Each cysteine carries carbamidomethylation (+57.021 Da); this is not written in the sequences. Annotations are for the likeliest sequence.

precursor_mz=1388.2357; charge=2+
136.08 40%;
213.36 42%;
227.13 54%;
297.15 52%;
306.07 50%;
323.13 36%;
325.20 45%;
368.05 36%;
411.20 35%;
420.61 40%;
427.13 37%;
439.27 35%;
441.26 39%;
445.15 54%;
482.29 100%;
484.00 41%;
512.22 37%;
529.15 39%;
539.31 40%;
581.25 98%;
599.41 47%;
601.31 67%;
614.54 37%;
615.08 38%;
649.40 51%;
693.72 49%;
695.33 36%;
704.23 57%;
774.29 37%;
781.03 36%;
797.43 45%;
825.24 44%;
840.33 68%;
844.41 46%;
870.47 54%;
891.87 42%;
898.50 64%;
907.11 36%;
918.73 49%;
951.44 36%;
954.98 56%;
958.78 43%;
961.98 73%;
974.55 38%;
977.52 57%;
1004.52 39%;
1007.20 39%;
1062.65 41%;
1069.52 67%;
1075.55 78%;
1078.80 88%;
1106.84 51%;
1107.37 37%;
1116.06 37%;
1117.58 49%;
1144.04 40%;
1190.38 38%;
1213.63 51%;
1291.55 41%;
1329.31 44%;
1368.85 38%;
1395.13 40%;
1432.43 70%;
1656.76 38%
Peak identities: 974.55 is y10 | 1075.55 is y11 | 898.50 is b10 | 695.33 is b7-H2O | 951.44 is b11-H2O
Interpretation: VGLFAPQAGGAVMIESGDTAVLVTATTAK
Match probability: 60%
Next best: none

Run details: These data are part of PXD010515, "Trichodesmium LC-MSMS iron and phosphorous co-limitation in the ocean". Sample species: Trichodesmium erythraeum IMS101. The sample: strain: IMS101. Protease for the digest: trypsin. Spectra were acquired on Orbitrap Fusion. MS2 resolution: low (0.5 m/z tolerance).